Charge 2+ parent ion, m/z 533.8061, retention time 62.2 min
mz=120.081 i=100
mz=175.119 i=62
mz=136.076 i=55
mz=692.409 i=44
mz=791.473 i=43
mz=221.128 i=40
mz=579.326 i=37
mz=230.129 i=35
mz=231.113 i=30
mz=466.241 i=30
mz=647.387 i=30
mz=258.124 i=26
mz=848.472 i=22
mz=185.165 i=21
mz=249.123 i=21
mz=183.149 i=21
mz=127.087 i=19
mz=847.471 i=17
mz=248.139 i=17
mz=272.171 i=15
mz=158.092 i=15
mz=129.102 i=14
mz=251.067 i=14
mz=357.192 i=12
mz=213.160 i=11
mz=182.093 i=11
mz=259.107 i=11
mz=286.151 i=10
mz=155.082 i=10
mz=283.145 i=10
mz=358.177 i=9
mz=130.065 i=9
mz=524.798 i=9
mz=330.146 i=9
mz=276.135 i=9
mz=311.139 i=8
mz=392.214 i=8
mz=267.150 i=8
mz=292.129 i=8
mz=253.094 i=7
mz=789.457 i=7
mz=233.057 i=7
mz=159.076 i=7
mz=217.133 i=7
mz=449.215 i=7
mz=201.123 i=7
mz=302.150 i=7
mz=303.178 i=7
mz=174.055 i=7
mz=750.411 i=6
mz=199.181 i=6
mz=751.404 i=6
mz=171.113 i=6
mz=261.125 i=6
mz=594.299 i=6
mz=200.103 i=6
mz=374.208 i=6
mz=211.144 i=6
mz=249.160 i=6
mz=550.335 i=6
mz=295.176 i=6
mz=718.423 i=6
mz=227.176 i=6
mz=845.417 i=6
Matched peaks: imm F at 120.081, y1 at 175.119, imm Y at 136.076, y5 at 692.409, y6 at 791.473, y4 at 579.326, y3 at 466.241, b2-H2O at 258.124, internal VL-CO at 185.165, a2 at 248.139, y1-NH3 at 158.092, b3-H2O at 357.192, internal VL at 213.160, b2-NH3 at 259.107, y2-NH3 at 286.151, b3-NH3 at 358.177, precursor-H2O 2+ at 524.798, b2 at 276.135, internal YQ at 292.129, y3-NH3 at 449.215, y2 at 303.178, internal LL-CO at 199.181, internal LL at 227.176
Proposed peptide: QFVLLYQR
Posterior probability: 99%
Alternative assignments: nothing close
Mods: none
Calculated mass: 1065.5971 Da
Precursor mass error: +0.5 ppm
Intensity explained: 53%
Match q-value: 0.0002
Protein: ABC transporter (PTSG_10425, F2UPM1)
Position in protein: 463-470
Taxon: Salpingoeca rosetta
Neutral mass: 1065.598 Da
Residues the ladder does not order: Q1-F2

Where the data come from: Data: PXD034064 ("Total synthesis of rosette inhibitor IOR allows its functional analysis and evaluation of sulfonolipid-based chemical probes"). The peptides result from digestion with trypsin.